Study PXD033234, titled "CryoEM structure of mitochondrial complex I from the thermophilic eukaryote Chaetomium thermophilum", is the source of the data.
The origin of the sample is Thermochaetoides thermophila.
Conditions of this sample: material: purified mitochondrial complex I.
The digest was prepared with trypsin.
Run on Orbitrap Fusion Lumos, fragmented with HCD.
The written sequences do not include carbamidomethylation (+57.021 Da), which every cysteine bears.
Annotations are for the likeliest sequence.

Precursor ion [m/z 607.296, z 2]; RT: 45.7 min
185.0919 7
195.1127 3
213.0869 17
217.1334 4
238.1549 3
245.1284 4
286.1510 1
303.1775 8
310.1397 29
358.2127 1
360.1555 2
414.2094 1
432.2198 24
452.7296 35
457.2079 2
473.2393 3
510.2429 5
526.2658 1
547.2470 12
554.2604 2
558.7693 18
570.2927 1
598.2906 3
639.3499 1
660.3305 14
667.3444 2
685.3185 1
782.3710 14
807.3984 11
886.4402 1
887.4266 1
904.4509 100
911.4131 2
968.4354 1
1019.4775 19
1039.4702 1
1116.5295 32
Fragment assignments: y3 +GAR = 303.1775; y4 +E = 432.2198; y5 +D = 547.2470; y6 +I = 660.3305; y7 +F = 807.3984; y8 +P = 904.4509; y8^2 = 452.7296; y9 +D = 1019.4775; y9^2 = 510.2429; y10 +P = 1116.5295; y10^2 = 558.7693; b2 +PP = 195.1127; b3 +D = 310.1397; b5 +PF = 554.2604; b6 +I = 667.3444; b7 +D = 782.3710; b8 +E = 911.4131; b9 +G = 968.4354; b10 +A = 1039.4702; y3-17 = 286.1510; y4-18 = 414.2094; y8-18 = 886.4402; y8-17 = 887.4266; a5 = 526.2658; a6 = 639.3499; parent-18^2 = 598.2906; internal-PD-28 = 185.0919; internal-PD = 213.0869; internal-PF-28 = 217.1334; internal-PF = 245.1284; internal-PFI = 358.2127; internal-DPF = 360.1555; internal-PDPF = 457.2079; internal-DPFI = 473.2393; internal-PDPFI = 570.2927; internal-PDPFID = 685.3185
Match: PPDPFIDEGAR - 0.99
Modifications: none
Elemental formula: C54H80N14O18
Matched intensity: 99%
Backbone bonds with an ion: 10 of 10
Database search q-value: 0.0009
Taxon: Chaetomium thermophilum
Precursor neutral mass: 1212.577 Da
Residues whose order the peaks leave open: none